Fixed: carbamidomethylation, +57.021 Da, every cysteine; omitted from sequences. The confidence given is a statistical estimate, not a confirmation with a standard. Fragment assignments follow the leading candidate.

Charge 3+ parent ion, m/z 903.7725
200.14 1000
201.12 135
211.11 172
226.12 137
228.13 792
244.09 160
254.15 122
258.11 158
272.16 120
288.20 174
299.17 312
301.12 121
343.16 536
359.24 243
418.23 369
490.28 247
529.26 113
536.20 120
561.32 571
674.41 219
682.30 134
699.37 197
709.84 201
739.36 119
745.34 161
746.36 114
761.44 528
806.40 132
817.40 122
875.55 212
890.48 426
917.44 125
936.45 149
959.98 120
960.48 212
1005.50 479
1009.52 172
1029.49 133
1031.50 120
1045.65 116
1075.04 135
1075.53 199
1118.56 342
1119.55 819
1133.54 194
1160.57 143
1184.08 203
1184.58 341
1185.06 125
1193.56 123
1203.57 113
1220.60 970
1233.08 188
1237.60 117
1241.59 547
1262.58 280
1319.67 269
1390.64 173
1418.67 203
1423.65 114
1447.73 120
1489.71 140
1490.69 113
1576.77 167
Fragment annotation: y2 +LR = 288.20; y3 +A = 359.24; y4 +M = 490.28; y5 +A = 561.32; y6 +I = 674.41; y7 +S = 761.44; y8 +E = 890.48; y9 +D = 1005.50; y10 +N = 1119.55; y11 +T = 1220.60; y12 +V = 1319.67; y13 +Q = 1447.73; y14 +E = 1576.77; y17++ +DKV = 959.98; y18++ +V = 1009.52; y19++ +M = 1075.04; y20++ +S = 1118.56; y21++ +M = 1184.08; y22++ +D = 1241.59; b2 +NL = 228.13; b3 +D = 343.16; b10 = 1133.54; b11 +E = 1262.58; b12 +Q = 1390.64; b13 +V = 1489.71; y11-NH3 = 1203.57; y22-NH3++ = 1233.08; b2-NH3 = 211.11; a2 = 200.14; int(VT) = 201.12; int(SIA-H2O) = 254.15; int(EQ) = 258.11; int(SIA) = 272.16; y17++ 13C = 960.48; y19++ 13C = 1075.53; y21++ 13C = 1184.58
Ranking:
- NLDMSMVDKVEQVTNDESIAMALR | 0.99
Matched intensity: 73%
Backbone bonds with an ion: 19 of 23
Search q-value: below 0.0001
Precursor neutral mass: 2708.296 Da

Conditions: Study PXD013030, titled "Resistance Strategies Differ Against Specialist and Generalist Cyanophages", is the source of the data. Recorded for this sample: organism: Synechococcus; treatment: cyanophage infection. The digest was prepared with trypsin. Spectra were acquired by HCD fragmentation; the instrument was Q Exactive.